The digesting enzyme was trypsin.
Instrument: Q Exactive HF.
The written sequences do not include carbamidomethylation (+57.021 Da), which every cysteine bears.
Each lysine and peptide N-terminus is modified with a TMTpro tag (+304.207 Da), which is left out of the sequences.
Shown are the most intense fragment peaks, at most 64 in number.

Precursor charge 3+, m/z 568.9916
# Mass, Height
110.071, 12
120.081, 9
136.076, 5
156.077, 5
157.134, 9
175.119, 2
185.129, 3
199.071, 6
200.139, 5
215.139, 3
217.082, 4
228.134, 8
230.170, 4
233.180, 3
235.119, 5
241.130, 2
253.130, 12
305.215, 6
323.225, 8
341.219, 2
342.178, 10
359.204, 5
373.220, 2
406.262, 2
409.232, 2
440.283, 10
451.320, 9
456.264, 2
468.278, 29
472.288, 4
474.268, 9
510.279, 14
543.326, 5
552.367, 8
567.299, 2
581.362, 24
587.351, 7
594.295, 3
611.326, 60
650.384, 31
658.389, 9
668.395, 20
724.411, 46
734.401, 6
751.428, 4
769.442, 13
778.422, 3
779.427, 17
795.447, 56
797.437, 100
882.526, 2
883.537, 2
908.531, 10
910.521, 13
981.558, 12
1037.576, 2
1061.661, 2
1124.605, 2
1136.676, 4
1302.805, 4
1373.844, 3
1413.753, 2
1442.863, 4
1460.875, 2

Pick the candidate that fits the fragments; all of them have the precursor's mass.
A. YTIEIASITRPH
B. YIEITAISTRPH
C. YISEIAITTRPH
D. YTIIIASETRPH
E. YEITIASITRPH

The answer is C. Matched b and y ions by option: 5 for A, 7 for B, 16 for C, 5 for D and 5 for E.

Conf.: 0.99
Peak assignments: imm H = 110.071; imm Y = 136.076; y1 = 156.077; internal IA-CO = 157.134; internal IA = 185.129; internal SE-H2O = 199.071; internal IT = 215.139; internal SE = 217.082; y2-H2O = 235.119; y2 = 253.130; intact tag = 305.215; internal TTR = 359.204; y3 = 409.232; a1 = 440.283; b1 = 468.278; internal ITTR = 472.288; y4 = 510.279; b2 = 581.362; y5-NH3 = 594.295; y5 = 611.326; b3-H2O = 650.384; b3 = 668.395; y6 = 724.411; a4 = 769.442; y7-NH3 = 778.422; b4-H2O = 779.427; y7 = 795.447; b4 = 797.437; a5 = 882.526; a5 isotope = 883.537; y8 = 908.531; b5 = 910.521; b6 = 981.558; y9 = 1037.576; y10 = 1124.605